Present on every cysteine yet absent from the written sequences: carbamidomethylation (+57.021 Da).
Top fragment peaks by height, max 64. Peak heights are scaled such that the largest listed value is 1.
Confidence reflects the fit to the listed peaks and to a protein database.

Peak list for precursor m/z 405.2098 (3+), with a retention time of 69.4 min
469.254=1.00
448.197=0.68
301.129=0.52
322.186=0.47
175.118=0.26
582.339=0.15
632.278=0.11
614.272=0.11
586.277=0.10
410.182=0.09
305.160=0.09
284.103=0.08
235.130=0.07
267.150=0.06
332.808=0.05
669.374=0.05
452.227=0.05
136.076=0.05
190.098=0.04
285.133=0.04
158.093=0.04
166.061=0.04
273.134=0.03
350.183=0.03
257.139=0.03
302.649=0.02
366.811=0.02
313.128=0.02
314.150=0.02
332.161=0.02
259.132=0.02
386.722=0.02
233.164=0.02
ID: YHFPSLFFR (confident)
Mods: none | Error: -0.4 ppm | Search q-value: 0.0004 | Protein: Collagen alpha-1(XVIII) chain (COL18A1, P39060) | Taxon: Homo sapiens | Residues whose order the peaks leave open: Y1-H2
Interpreted peaks:
469.254=1.00 y3
448.197=0.68 b3
301.129=0.52 b2
322.186=0.47 y2
175.118=0.26 y1
582.339=0.15 y4
632.278=0.11 b5
614.272=0.11 b5-H2O
586.277=0.10 n/a
410.182=0.09 n/a
305.160=0.09 y2-NH3
284.103=0.08 n/a
235.130=0.07 y3++
267.150=0.06 n/a
332.808=0.05 n/a
669.374=0.05 y5
452.227=0.05 y3-NH3
136.076=0.05 imm. Y
190.098=0.04 n/a
285.133=0.04 internal-HF
158.093=0.04 y1-NH3
166.061=0.04 n/a
273.134=0.03 n/a
350.183=0.03 n/a
257.139=0.03 internal-HF-CO
302.649=0.02 n/a
366.811=0.02 n/a
313.128=0.02 n/a
314.150=0.02 internal-FPS-H2O
332.161=0.02 internal-FPS
259.132=0.02 n/a
386.722=0.02 n/a
233.164=0.02 n/a

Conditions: The sample was sourced from Homo sapiens. Recorded for this sample: material: kidney allograft glomeruli (laser-microdissected, FFPE). Digestion protease: trypsin. The experiment used Q Exactive as its mass spectrometer.